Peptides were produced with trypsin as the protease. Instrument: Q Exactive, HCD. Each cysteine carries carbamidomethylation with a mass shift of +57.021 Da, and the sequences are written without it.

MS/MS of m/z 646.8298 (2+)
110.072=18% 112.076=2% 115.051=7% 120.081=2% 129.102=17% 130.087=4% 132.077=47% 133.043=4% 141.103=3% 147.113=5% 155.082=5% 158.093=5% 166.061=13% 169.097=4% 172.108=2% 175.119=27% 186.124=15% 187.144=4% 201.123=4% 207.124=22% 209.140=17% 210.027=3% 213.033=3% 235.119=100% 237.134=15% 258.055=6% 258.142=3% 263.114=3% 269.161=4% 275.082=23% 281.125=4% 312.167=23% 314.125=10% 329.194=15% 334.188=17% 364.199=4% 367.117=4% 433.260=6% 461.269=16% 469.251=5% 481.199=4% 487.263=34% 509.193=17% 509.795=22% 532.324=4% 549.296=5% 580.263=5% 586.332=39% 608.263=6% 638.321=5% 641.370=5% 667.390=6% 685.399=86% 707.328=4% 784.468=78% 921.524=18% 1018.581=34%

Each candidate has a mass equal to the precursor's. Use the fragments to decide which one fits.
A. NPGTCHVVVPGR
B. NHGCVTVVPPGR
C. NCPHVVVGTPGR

Answer: C
How many b and y ions match? 2 for A, 2 for B and 14 for C.

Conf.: almost certain, 99%
Assigned peaks: 110.072 = imm H, 133.043 = imm C(cam), 155.082 = internal PG, 158.093 = y1-NH3, 175.119 = y1, 207.124 = internal PH-CO, 209.140 = internal HV-CO, 235.119 = internal PH, 237.134 = internal HV, 258.055 = b2-NH3, 275.082 = b2, 312.167 = y3-NH3, 329.194 = y3, 334.188 = internal PHV, 433.260 = internal PHVV, 461.269 = y9++, 469.251 = y5-H2O, 481.199 = a4, 487.263 = y5, 509.193 = b4, 509.795 = y10++, 532.324 = internal PHVVV, 580.263 = a5, 586.332 = y6, 608.263 = b5, 638.321 = prec-NH3++, 667.390 = y7-H2O, 685.399 = y7, 707.328 = b6, 784.468 = y8, 921.524 = y9, 1018.581 = y10